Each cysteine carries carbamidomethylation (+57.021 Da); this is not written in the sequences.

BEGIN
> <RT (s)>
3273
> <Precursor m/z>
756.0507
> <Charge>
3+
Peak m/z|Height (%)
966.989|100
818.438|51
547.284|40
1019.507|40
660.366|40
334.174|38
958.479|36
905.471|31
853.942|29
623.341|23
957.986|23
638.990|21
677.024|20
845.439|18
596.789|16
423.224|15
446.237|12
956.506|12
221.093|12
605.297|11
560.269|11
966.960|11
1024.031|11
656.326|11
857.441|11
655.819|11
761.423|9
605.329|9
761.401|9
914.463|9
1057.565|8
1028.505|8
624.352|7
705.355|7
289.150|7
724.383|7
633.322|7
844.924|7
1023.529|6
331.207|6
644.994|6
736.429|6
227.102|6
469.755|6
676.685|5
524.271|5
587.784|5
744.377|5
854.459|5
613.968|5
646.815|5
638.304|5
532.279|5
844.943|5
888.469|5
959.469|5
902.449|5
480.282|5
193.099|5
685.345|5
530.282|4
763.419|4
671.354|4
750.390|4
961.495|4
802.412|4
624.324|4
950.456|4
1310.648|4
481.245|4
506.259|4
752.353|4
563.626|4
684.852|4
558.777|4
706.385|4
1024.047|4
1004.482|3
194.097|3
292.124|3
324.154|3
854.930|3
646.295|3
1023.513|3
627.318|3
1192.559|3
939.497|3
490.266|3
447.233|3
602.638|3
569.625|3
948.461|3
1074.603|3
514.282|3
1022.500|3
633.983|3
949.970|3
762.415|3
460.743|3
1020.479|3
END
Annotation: no assignments
Interpretation: no peptide assigned

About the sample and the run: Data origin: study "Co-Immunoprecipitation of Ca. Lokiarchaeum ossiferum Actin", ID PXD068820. Organism: Candidatus Lokiarchaeum ossiferum. The study asks which proteins interact with the archaeal actin homologue (Lokiactin) in the Asgard archaeon Candidatus Lokiarchaeum ossiferum, as part of work on actin-dependent protrusion dynamics and crawling motility. Formaldehyde-crosslinked enrichment cultures were lysed, and Lokiactin complexes were immunoprecipitated with an anti-Lokiactin antibody, with IgG beads as the negative control, in replicate pull-downs. Conditions of this sample: material: formaldehyde-crosslinked cell lysate; treatment: anti-Lokiactin antibody pull-down; extract: immunoprecipitation, on-bead digest. Protein digestion was performed with trypsin. Data acquired on timsTOF HT.